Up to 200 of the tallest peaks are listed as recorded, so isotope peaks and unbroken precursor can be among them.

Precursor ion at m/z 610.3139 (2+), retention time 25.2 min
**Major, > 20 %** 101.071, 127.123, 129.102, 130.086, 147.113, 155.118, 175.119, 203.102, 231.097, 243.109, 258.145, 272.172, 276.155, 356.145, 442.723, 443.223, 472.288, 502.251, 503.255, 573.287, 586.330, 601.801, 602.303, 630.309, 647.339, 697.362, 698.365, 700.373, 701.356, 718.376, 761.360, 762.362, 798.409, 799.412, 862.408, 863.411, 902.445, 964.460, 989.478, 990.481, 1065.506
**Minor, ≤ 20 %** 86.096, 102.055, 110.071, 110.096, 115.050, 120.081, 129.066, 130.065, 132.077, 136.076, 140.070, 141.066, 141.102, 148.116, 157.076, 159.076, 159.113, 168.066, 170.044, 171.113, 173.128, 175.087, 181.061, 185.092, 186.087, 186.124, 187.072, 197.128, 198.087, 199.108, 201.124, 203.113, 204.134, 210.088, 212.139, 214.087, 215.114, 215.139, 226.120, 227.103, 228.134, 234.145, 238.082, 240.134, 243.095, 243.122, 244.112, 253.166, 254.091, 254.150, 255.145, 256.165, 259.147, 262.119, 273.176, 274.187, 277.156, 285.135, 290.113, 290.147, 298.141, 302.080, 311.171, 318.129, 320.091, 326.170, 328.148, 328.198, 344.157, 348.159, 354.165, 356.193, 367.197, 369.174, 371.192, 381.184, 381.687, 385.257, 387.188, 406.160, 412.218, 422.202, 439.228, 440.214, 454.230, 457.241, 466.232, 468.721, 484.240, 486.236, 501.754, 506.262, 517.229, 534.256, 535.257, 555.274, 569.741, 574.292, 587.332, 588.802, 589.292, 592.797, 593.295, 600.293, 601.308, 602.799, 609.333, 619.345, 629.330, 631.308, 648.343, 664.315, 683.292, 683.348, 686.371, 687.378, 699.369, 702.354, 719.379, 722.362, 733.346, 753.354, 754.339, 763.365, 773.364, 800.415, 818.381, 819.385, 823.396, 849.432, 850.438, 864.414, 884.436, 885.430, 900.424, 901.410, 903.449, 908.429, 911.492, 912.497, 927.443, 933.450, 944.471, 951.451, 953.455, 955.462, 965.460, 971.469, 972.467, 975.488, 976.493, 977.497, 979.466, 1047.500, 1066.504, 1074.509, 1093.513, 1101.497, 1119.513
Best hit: [+26.0157]-KTDYIAPEEK
Conf.: 0.90
Could also be: none in contention
Modified residues: an acetaldehyde adduct on the N-terminus; Theoretical neutral mass: 1218.6132 Da; Mass error: +0.0 ppm; Cleavages seen: 8 of 9; Observed mass: 1218.613 Da
Fragment assignments:
immonium L/I 86.096
immonium E 102.055
a1 127.123
y1-H2O 129.102
y1-NH3 130.086
immonium Y 136.076
y1 147.113
y1 isotope 148.116
b1 155.118
b2 256.165
y2-H2O 258.145
y2-H2O isotope 259.147
y2 276.155
y2 isotope 277.156
internal-APE 298.141
b3-NH3 354.165
internal-PEE 356.145
b3 371.192
y3-H2O 387.188
y4-H2O 484.240
y4 502.251
y4 isotope 503.255
a4 506.262
b4-NH3 517.229
b4 534.256
b4 isotope 535.257
y5-H2O 555.274
y5 573.287
y5 isotope 574.292
p-H2O^2 601.308
p-NH3^2 601.801
p-NH3^2 isotope 602.303
p-NH3^2 2nd isotope 602.799
a5 619.345
b5-H2O 629.330
b5-NH3 630.309
b5-NH3 isotope 631.308
b5 647.339
b5 isotope 648.343
y6 686.371
y6 isotope 687.378
b6-H2O 700.373
b6-NH3 701.356
b6-NH3 isotope 702.354
b6 718.376
b6 isotope 719.379
b7-NH3 798.409
b7-NH3 isotope 799.412
b7-NH3 2nd isotope 800.415
y7 849.432
y7 isotope 850.438
b8-NH3 927.443
b8 944.471
y8 964.460
y8 isotope 965.460
y9-H2O 1047.500
y9 1065.506
y9 isotope 1066.504

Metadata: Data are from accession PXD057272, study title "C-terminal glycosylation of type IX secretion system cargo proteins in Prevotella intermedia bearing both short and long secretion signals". The biological source of the sample is Prevotella intermedia ATCC 25611 = DSM 20706. Digestion: trypsin. Data were collected on Orbitrap Fusion Lumos.